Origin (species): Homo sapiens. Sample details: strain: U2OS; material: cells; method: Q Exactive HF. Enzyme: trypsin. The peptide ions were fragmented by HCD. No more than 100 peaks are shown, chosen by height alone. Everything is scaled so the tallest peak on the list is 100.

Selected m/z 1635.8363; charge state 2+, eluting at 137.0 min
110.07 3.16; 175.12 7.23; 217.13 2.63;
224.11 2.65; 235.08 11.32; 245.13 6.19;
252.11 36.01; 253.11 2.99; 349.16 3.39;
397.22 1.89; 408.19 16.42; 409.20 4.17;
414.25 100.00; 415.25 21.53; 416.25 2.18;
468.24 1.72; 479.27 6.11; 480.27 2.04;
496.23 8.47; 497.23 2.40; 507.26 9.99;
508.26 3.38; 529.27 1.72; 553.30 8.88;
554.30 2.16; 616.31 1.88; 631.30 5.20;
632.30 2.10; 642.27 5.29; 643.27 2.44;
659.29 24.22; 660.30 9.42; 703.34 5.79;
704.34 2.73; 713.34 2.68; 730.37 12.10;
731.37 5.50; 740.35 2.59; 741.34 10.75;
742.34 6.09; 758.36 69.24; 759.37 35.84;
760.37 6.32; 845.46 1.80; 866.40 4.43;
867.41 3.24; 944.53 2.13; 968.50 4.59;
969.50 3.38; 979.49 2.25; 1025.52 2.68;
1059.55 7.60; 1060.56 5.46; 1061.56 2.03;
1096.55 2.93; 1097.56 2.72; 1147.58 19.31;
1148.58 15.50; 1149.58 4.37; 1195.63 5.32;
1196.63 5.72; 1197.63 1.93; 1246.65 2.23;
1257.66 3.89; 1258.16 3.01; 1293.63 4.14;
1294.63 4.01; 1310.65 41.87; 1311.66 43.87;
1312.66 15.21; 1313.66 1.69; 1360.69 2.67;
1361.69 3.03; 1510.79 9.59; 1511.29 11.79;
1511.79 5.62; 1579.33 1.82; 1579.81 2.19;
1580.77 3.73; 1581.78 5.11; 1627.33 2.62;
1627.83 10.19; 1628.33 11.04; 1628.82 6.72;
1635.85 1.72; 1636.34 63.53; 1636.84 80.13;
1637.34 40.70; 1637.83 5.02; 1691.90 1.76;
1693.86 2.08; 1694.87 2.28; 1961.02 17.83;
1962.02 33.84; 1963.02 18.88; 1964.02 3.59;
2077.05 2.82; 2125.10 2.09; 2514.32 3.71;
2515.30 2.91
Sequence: NHPFYVPLGAVDPGLLGYNVPALYSSDPAAR
ID confidence: high, 99%
Modified residues: none
Formula: C152H224N38O43
Calculated mass: 3269.6509 Da
Explained intensity: 72%
Backbone bonds with an ion: 22 of 30
Source protein: Atrophin-1 (ATN1, P54259)
Location: 901-931
Organism: Homo sapiens
Precursor neutral mass: 3269.658 Da
Stretches of unproven order: N1-H2, P7-L8, P13-L15, G17-Y18, P21-A22, P28-A30
Peak annotations:
175.12 → y1+
414.25 → y4+
529.27 → y5+
616.31 → y6+
703.34 → y7+
866.40 → y8+
979.49 → y9+
1147.58 → y11+
1246.65 → y12+
1360.69 → y13+
1580.77 → y15+
1693.86 → y16+
1961.02 → y19+
252.11 → b2+
349.16 → b3+
496.23 → b4+
659.29 → b5+
758.36 → b6+
968.50 → b8+
1025.52 → b9+
1096.55 → b10+
1195.63 → b11+
1310.65 → b12+
397.22 → y4-NH3+
235.08 → b2-NH3+
642.27 → b5-NH3+
740.35 → b6-H2O+
741.34 → b6-NH3+
1293.63 → b12-NH3+
224.11 → a2+
468.24 → a4+
631.30 → a5+
730.37 → a6+
1627.33 → parent-NH3++
217.13 → int. PF-CO
245.13 → int. PF
408.19 → int. PFY
507.26 → int. PFYV
553.30 → int. PLGAVD
110.07 → Imm-H
253.11 → b2+ M+1
409.20 → int. PFY M+1
415.25 → y4+ M+1
416.25 → y4+ M+2
497.23 → b4+ M+1
508.26 → int. PFYV M+1
554.30 → int. PLGAVD M+1
632.30 → a5+ M+1
643.27 → b5-NH3+ M+1
660.30 → b5+ M+1
704.34 → y7+ M+1
731.37 → a6+ M+1
742.34 → b6-NH3+ M+1
759.37 → b6+ M+1
760.37 → b6+ M+2
867.41 → y8+ M+1
969.50 → b8+ M+1
1097.56 → b10+ M+1
1148.58 → y11+ M+1
1149.58 → y11+ M+2
1196.63 → b11+ M+1
1197.63 → b11+ M+2
1294.63 → b12-NH3+ M+1
1311.66 → b12+ M+1
1312.66 → b12+ M+2
1313.66 → b12+ M+3
1361.69 → y13+ M+1
1581.78 → y15+ M+1
1694.87 → y16+ M+1
1962.02 → y19+ M+1
1963.02 → y19+ M+2
1964.02 → y19+ M+3